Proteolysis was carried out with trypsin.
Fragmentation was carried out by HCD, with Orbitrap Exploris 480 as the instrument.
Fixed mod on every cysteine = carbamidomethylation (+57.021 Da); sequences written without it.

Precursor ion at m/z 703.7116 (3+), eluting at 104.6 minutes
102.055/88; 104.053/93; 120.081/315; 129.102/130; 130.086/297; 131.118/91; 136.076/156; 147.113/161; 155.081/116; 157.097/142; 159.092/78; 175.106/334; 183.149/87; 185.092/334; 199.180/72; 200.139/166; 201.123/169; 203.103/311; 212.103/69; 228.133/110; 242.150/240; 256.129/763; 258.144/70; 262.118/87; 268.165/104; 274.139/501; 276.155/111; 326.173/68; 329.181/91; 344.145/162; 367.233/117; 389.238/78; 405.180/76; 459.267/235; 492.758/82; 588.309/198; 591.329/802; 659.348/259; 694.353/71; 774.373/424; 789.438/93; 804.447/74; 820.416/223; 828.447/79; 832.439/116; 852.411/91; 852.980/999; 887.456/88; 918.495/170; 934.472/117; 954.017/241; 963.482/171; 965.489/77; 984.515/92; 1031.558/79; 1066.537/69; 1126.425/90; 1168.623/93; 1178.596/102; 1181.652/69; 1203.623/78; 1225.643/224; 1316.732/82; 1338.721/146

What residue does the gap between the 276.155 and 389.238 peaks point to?
The step is 113.083; leucine or isoleucine (L/I) has residue mass 113.084 and matches it.

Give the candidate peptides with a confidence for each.
TTAMPGLVLGHEITGEIIEK (confidence 99%)

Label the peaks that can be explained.
mz,ion
147.11,y1 +K
276.16,y2 +E
389.24,y3 +I
789.44,y7
1031.56,y9 +EI
1168.62,y10 +H
1225.64,y11 +G
1338.72,y12 +L
804.45,y15^2 +GLV
852.98,y16^2 +P
918.50,y17^2 +M
954.02,y18^2 +A
203.10,b2 +TT
274.14,b3 +A
405.18,b4 +M
129.10,y1-H2O
130.09,y1-NH3
258.14,y2-H2O
185.09,b2-H2O
256.13,b3-H2O
175.11,a2
155.08,internal PG
268.17,internal PGL
367.23,internal PGLV
102.06,E immonium
104.05,M immonium
Looks chimeric with: GGFYDLDDEGGPLDAEGQVR, 3+, precursor 703.99. Ions: b3 262.12, y4 459.27, y5 588.31, y6 659.35, y7 774.37, y8 887.46, y9 984.52, b11 1126.43